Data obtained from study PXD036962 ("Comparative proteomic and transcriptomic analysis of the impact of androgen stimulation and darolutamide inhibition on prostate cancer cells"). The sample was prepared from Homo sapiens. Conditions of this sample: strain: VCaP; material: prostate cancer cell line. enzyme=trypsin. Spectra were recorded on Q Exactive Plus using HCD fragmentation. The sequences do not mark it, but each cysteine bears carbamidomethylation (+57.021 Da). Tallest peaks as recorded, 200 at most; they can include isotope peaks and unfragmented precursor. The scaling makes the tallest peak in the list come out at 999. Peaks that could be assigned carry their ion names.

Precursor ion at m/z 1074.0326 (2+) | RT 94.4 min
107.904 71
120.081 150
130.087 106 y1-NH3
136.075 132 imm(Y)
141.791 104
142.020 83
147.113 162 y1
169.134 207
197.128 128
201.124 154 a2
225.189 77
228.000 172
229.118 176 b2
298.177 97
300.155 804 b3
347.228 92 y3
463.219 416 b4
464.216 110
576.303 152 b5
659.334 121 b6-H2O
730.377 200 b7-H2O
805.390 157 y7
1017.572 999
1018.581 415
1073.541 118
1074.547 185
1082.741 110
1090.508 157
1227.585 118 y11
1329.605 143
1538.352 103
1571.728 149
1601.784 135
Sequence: [+27.9949]-SLAYLTAATHGLDEEAESLK, 40%